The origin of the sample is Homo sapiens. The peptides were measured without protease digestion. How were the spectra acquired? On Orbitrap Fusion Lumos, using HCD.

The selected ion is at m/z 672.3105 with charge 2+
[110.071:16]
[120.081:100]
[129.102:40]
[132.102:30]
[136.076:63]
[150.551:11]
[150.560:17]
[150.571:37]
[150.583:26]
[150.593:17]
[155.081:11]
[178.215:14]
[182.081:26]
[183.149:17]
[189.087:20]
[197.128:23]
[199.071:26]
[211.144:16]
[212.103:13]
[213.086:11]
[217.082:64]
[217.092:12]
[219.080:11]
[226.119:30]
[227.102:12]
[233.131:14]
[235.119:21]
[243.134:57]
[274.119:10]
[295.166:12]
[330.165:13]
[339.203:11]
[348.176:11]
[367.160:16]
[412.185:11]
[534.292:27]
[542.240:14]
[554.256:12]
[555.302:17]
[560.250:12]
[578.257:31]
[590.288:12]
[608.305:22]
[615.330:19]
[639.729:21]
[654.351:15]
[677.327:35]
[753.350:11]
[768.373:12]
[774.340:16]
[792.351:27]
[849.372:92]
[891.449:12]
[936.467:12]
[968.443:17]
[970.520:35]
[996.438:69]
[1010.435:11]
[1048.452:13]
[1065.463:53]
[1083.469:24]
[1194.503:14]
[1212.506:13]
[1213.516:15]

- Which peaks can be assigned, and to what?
  110.07 → H immonium
120.08 → F immonium
132.10 → y1
189.09 → int SE-CO
199.07 → int SE-H2O
213.09 → int PD
217.08 → int SE
235.12 → b2
243.13 → y2-H2O
330.17 → y3-H2O
348.18 → y3
542.24 → b10 2+
560.25 → b5-H2O
578.26 → b5
677.33 → b6
774.34 → b7-H2O
792.35 → b7
849.37 → b8
968.44 → a9
996.44 → b9
1065.46 → b10-H2O
1083.47 → b10
1194.50 → b11-H2O
1212.51 → b11
1213.52 → b11 isotope

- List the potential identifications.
  HPDVEVDGFSEL
Certainty: very high, 99%

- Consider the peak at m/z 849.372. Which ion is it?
  The peak at m/z 849.372 is assigned to b8, which represents the first 8 residues (HPDVEVDG), charge 1+.

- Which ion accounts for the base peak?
  The ion F immonium accounts for m/z 120.081: the immonium ion of phenylalanine.

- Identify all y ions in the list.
  y1 and y3.

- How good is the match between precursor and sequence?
  Calculation gives m/z 672.3093, hence an error of +1.7 ppm.